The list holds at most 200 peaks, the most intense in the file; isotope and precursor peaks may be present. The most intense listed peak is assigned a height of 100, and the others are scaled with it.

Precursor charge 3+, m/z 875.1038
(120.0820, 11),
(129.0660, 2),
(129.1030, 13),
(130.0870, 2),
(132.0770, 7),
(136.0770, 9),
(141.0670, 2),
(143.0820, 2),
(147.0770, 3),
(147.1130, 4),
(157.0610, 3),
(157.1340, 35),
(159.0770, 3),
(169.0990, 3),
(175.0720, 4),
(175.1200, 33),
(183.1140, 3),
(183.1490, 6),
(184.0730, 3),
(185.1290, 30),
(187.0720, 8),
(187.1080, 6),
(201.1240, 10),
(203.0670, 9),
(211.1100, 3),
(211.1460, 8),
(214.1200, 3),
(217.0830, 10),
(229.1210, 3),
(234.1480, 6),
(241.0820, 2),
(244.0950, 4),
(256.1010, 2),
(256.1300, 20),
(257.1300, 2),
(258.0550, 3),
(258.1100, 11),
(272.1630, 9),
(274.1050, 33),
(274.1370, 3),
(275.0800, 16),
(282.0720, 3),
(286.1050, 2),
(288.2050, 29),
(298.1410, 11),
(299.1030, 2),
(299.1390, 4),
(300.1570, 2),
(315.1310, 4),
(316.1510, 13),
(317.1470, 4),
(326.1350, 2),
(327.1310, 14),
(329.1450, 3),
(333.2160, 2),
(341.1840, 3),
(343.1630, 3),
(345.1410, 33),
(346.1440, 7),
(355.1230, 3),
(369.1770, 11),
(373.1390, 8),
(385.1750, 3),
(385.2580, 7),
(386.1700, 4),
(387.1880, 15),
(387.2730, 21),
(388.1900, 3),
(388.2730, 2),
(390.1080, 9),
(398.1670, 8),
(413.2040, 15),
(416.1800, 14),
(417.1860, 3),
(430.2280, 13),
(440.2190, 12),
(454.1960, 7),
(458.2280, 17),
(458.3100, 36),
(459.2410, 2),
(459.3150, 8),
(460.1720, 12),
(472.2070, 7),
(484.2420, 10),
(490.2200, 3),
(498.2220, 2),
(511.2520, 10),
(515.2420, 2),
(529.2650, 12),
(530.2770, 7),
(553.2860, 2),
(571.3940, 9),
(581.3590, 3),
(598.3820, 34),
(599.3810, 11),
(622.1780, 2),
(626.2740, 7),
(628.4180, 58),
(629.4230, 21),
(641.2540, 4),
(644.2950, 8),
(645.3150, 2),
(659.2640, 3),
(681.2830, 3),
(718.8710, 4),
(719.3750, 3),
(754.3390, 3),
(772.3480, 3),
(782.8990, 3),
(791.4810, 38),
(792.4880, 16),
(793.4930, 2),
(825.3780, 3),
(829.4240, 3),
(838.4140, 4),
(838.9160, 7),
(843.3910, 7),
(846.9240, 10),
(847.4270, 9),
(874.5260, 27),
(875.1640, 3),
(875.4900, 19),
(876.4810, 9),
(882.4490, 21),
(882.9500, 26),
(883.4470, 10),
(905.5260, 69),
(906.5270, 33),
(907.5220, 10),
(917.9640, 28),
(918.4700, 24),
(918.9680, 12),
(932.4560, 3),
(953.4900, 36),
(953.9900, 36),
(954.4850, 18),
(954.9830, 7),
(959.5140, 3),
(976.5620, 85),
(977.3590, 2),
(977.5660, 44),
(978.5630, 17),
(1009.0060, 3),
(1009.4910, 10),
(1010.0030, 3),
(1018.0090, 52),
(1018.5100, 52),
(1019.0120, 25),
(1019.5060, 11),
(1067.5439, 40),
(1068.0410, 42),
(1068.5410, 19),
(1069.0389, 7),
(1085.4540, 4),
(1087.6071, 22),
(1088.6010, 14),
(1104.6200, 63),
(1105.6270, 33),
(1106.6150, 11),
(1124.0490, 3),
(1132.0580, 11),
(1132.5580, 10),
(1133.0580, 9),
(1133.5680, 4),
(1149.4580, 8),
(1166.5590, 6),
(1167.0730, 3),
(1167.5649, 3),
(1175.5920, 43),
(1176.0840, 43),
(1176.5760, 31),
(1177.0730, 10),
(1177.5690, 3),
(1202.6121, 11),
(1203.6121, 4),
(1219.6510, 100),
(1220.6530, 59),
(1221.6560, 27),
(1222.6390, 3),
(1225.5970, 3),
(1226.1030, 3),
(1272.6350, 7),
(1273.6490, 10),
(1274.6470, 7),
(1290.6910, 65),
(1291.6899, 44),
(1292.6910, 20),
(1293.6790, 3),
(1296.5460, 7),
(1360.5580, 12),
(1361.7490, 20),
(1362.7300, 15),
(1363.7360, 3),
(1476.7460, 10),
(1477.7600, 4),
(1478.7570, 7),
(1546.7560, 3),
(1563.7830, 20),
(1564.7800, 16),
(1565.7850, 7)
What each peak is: 175.1200: y(1), 288.2050: y(2), 385.2580: y(3), 598.3820: y(5), 718.8710: y(12)^2+, 782.8990: y(13)^2+, 846.9240: y(14)^2+, 882.4490: y(15)^2+, 917.9640: y(16)^2+, 953.4900: y(17)^2+, 1018.0090: y(18)^2+, 1067.5439: y(19)^2+, 1132.0580: y(20)^2+, 1175.5920: y(21)^2+, 175.0720: b(2), 490.2200: b(5), 581.3590: y(5)-NH3, 1272.6350: y(11)-NH3, 838.4140: y(14)-NH3^2+, 1009.0060: y(18)-H2O^2+, 1009.4910: y(18)-NH3^2+, 157.0610: b(2)-H2O, 256.1300: b(3)-H2O, 343.1630: b(4)-H2O, 472.2070: b(5)-H2O, 147.0770: a(2), 214.1200: internal AAA, 298.1410: internal VSE-H2O, 300.1570: internal VEA, 316.1510: internal VSE, 120.0820: F immonium, 136.0770: Y immonium, 599.3810: y(5) M+1, 719.3750: y(12)^2+ M+1, 838.9160: y(14)-NH3^2+ M+1, 847.4270: y(14)^2+ M+1, 882.9500: y(15)^2+ M+1, 883.4470: y(15)^2+ M+2, 918.4700: y(16)^2+ M+1, 918.9680: y(16)^2+ M+2, 953.9900: y(17)^2+ M+1, 954.4850: y(17)^2+ M+2, 954.9830: y(17)^2+ M+3, 1018.5100: y(18)^2+ M+1, 1019.0120: y(18)^2+ M+2, 1019.5060: y(18)^2+ M+3, 1068.0410: y(19)^2+ M+1, 1068.5410: y(19)^2+ M+2, 1069.0389: y(19)^2+ M+3, 1132.5580: y(20)^2+ M+1, 1133.0580: y(20)^2+ M+2, 1133.5680: y(20)^2+ M+3, 1176.0840: y(21)^2+ M+1, 1176.5760: y(21)^2+ M+2, 1177.0730: y(21)^2+ M+3, 1273.6490: y(11)-NH3 M+1, 1274.6470: y(11)-NH3 M+2
Candidate sequences: {"SSVSEVEAAAQQFNGYELDGRPLR": "99%"}
Molecular formula: C112H175N33O40
Calculated monoisotopic mass: 2622.2674 Da
Intensity explained: 34%
Bond coverage: 15 of 23
Precursor neutral mass: 2622.290 Da
Specificity: one end was not made by the enzyme

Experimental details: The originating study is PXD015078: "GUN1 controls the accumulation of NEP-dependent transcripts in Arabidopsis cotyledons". Source organism: Arabidopsis thaliana. Soluble protein extracts from 6-day-old seedlings grown on plates with or without the plastid translation inhibitor lincomycin were analysed by DDA proteomics to find chloroplast transit peptide fragments. Wild type and gun1 mutants were compared; the runs here are wild type (Col-0) only. The proteins underwent trypsin digestion. Instrument used: Q Exactive.